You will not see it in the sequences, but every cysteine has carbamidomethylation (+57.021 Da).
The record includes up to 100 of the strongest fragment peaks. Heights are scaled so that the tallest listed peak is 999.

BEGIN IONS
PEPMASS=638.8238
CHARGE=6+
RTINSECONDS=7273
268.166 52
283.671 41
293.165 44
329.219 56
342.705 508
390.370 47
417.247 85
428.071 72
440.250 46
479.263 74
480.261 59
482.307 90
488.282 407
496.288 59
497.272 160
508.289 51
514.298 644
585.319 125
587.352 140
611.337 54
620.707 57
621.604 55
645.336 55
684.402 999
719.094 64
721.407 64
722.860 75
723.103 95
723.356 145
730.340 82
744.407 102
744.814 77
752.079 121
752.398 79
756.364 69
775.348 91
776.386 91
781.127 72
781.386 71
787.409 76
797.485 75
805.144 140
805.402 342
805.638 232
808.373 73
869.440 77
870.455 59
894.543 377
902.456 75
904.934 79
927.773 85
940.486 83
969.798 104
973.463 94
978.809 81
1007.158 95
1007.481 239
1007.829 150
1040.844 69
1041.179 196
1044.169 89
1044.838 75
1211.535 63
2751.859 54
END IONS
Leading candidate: KTVQGPPTSDDIFEREYKYGAHNYHPLPVALER (very likely, 90%)
Modified residues: none; Formula: C173H259N47O52; Calculated mass: 3826.9067 Da; Share of listed intensity explained: 50%; Cleavages seen: 11 of 32; Protein match: Ornithine aminotransferase, mitochondrial (OAT, P04181); Taxon: Homo sapiens; Observed mass: 3826.899 Da; Order not fixed by the main ion series: K1-V3, Q4-G5, S9-Y19, G20-H25, L31-R33
Peak annotations:
* 268.17 = internal PVA
* 329.22 = b3+
* 342.71 = y6++
* 417.25 = y3+
* 440.25 = b4-NH3+
* 488.28 = y4+
* 496.29 = b5-H2O+
* 497.27 = b5-NH3+
* 514.30 = b5+
* 587.35 = y5+
* 684.40 = y6+
* 787.41 = y14++
* 797.49 = y7+
* 894.54 = y8+
* 973.46 = b17-H2O++
* 978.81 = b25+++
* 1007.16 = y25+++
* 1040.84 = y26+++
* 1041.18 = y26+++ M+1

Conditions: The study covers Homo sapiens and Mus musculus. Protein digestion was performed with trypsin. Which instrument? Q Exactive.